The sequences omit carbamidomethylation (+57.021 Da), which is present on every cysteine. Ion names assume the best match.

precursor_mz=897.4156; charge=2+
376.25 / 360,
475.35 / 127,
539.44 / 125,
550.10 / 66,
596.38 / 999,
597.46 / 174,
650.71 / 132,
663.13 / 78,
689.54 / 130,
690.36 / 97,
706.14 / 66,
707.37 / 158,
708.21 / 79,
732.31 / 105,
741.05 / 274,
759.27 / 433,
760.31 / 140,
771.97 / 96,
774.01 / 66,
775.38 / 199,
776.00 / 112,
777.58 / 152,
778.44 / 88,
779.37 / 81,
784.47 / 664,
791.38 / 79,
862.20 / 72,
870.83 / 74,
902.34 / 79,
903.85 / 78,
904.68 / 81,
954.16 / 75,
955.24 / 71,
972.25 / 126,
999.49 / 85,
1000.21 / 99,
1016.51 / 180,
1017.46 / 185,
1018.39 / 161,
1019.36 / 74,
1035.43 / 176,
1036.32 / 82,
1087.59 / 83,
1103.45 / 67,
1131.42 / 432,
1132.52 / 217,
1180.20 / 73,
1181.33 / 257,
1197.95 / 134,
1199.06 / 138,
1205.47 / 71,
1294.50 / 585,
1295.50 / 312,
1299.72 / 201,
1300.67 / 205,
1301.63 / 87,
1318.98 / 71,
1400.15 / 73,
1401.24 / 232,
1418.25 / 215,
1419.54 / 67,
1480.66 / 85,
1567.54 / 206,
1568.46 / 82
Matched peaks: 376.25: y3+ +SNR; 539.44: y4+ +Y; 596.38: y5+ +G; 759.27: y6+ +Y; 902.34: y7+ +E(+14.02); 1016.51: y8+ +N; 1131.42: y9+ +D; 1294.50: y10+ +Y; 1480.66: y11+ +W; 741.05: y11++; 1567.54: y12+ +S; 784.47: y12++; 663.13: b5+; 1035.43: b8+ +DNE(+14.02); 1017.46: b8-H2O+; 1181.33: b9-NH3+; 597.46: y5+ 13C; 1036.32: b8+ 13C; 1132.52: y9+ 13C; 1295.50: y10+ 13C; 1568.46: y12+ 13C
Proposed peptide: LISWYDNE(+14.02)YGYSNR - highly likely, 90%
Formula: C82H112N20O26
Precursor mass error: +6.1 ppm
Intensity explained: 56%
Bonds covered: 10 of 13
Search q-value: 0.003
Precursor neutral mass: 1792.817 Da

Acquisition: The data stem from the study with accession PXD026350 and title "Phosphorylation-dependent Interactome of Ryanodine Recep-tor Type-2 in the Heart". Taxonomy: Mus musculus. The sample: material: heart ventricle lysate. Enzyme used for proteolysis: trypsin. The spectra come from LTQ Orbitrap Discovery, and fragmentation was by CID. The fragment scans are low resolution (about ±0.5 m/z).